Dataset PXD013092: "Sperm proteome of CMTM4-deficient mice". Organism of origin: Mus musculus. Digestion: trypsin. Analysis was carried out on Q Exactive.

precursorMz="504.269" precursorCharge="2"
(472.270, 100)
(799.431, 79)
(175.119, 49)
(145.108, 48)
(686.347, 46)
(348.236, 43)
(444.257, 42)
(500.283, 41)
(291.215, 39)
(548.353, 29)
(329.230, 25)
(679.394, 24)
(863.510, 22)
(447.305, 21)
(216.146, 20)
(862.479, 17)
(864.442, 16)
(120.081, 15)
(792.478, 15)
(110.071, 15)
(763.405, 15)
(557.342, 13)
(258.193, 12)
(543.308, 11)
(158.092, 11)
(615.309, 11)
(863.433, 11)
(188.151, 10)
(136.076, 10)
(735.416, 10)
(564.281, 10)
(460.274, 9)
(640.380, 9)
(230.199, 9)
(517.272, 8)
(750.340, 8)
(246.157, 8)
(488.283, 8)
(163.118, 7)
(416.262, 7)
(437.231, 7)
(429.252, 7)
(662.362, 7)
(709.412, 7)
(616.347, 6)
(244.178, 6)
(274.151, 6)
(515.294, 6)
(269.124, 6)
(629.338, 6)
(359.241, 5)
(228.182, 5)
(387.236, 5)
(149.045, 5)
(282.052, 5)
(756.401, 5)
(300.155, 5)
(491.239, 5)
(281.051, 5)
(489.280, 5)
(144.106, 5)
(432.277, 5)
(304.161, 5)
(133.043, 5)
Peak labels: 175.12 y1, 304.16 y2, 564.28 y4, 750.34 y6, 258.19 b1, 329.23 b2, 444.26 b3, 557.34 b4, 158.09 y1-NH3, 500.28 y4-CH4SO, 615.31 y5-CH4SO, 686.35 y6-CH4SO, 640.38 b5-CH4SO, 230.20 a1, 416.26 a3, 472.27 precursor-CH4SO^2+, 145.11 tag ion
Hits:
- (+144.10)-LADLM(+15.99)ER (0.99)
PTMs: an iTRAQ 4-plex tag on the N-terminus and oxidation on M5
Molecular formula: C39[13C]3H74N11[15N]O14S
Monoisotopic mass: 1006.5239 Da
Matched intensity: 43%
Backbone bonds with an ion: 6 of 6
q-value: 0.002